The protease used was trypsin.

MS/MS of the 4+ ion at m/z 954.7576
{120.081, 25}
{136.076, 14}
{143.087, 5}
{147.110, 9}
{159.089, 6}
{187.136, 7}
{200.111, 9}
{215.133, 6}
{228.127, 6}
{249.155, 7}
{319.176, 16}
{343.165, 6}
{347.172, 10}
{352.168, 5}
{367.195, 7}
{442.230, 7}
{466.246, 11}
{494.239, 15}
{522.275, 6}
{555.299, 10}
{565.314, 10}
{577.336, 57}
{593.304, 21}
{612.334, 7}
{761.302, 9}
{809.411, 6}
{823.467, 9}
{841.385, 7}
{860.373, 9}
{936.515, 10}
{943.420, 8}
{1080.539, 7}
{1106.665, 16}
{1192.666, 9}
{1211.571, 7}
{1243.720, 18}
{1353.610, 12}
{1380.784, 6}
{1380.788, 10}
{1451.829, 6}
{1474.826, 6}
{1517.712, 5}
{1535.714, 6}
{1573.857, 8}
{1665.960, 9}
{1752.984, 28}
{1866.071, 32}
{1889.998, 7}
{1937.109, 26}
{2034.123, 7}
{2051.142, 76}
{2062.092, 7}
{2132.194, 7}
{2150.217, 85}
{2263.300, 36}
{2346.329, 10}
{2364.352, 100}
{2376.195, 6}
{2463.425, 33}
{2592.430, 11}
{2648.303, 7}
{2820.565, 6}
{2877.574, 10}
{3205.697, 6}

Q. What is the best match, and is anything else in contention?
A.
- AAGFFVSTGTGGGNEVTIVNALSTLAHHGIIFVPLGYK, confident, 99%

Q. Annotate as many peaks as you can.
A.
2364.352	y22
2150.217	y20
2051.142	y19
577.336	y5
2263.300	y21
2463.425	y23
1866.071	y17
1752.984	y16
1937.109	y18
120.081	imm F
593.304	b6
1243.720	y11
1106.665	y10
319.176	a4
494.239	b5
136.076	imm Y
1353.610	b15
2592.430	y24
466.246	a5
347.172	b4
565.314	a6
2877.574	y28
2346.329	y22-H2O
823.467	y7
1665.960	y15
2034.123	y19-NH3
367.195	y3
2132.194	y20-H2O
1451.829	y13
1380.784	y12
1535.714	b17-H2O
343.165	internal-NEV
3205.697	y32-H2O
2820.565	y27
352.168	internal-GFF

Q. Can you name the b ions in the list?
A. b4, b5, b6 and b15.

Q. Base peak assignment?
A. For m/z 2364.352, the assignment is y22: the last 22 residues (TIVNALSTLAHHGIIFVPLGYK), charge 1+.

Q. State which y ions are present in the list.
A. y3, y5, y7, y10, y11, y12, y13, y15, y16, y17, y18, y19, y20, y21, y22, y23, y24, y27 and y28.

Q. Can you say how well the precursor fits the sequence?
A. The error is -0.9 ppm relative to the theoretical m/z of 954.7584.